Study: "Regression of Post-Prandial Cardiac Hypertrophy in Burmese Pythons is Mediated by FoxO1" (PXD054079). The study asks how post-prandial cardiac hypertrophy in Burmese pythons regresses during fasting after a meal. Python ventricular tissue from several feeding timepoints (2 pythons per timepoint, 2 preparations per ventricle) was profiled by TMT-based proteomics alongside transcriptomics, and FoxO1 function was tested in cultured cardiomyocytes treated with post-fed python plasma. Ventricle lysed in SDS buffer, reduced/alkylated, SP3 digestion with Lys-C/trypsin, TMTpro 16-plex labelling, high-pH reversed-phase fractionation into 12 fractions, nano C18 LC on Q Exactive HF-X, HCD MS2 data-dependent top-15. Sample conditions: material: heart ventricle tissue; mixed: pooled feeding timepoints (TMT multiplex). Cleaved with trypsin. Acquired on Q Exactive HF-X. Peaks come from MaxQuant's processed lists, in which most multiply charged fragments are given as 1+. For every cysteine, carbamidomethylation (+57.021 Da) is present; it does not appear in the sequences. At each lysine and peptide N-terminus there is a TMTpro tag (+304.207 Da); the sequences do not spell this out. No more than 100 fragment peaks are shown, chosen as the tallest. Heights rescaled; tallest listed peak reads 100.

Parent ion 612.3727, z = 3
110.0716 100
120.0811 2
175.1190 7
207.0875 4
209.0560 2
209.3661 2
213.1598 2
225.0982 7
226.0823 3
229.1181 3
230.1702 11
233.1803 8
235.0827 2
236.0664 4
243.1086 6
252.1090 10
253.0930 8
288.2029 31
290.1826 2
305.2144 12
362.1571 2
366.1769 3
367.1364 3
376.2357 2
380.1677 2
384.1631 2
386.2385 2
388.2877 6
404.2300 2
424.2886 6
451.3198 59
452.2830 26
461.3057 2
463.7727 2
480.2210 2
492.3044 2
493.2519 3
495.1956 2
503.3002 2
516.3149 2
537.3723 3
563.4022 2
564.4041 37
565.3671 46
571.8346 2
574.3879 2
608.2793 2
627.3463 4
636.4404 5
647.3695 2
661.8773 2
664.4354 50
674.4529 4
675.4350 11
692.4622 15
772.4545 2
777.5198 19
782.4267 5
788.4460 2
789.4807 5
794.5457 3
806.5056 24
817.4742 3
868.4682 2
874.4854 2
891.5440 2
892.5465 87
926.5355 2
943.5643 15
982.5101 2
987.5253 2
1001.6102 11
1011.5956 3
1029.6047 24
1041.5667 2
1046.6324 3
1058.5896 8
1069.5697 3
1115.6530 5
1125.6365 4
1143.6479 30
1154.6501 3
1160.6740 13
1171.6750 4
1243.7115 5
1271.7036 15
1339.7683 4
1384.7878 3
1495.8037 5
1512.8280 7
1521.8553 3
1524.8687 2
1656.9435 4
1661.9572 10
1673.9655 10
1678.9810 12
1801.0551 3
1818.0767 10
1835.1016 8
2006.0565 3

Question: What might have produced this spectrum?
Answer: FLVLDHNQLK (prob. 99%)

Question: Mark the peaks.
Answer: 110.0716 (immonium H), 120.0811 (immonium F), 213.1598 (int LV), 225.0982 (int DH-CO), 229.1181 (int LD), 243.1086 (int NQ), 252.1090 (int HN), 253.0930 (int DH), 305.2144 (tag ion), 366.1769 (int LDH), 367.1364 (int DHN), 380.1677 (int HNQ), 424.2886 (a1), 451.3198 (y1), 452.2830 (b1), 463.7727 (y5-NH3^2), 480.2210 (int LDHN), 493.2519 (int HNQL), 495.1956 (int DHNQ), 537.3723 (a2), 564.4041 (y2), 565.3671 (b2), 627.3463 (b8-H2O^2), 636.4404 (a3), 664.4354 (b3), 674.4529 (y3-H2O), 675.4350 (y3-NH3), 692.4622 (y3), 777.5198 (b4), 789.4807 (y4-NH3), 806.5056 (y4), 892.5465 (b5), 926.5355 (y5-NH3), 943.5643 (y5), 1001.6102 (a6), 1011.5956 (b6-H2O), 1029.6047 (b6), 1041.5667 (y6-NH3), 1058.5896 (y6), 1115.6530 (a7), 1125.6365 (b7-H2O), 1143.6479 (b7), 1154.6501 (y7-NH3), 1171.6750 (y7), 1243.7115 (a8), 1271.7036 (b8), 1384.7878 (b9), 1835.1016 (prec)

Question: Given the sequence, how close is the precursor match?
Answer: A theoretical m/z of 612.3727 puts the error at 0.0 ppm.

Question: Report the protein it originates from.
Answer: Phospholipase A2 inhibitor-like (LOC103067282, A0A9F2WLC3), residues 155 to 164.

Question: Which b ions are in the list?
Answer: b1, b2, b3, b4, b5, b6, b7, b8 and b9.

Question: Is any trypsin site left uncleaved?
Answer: Missed sites: 0.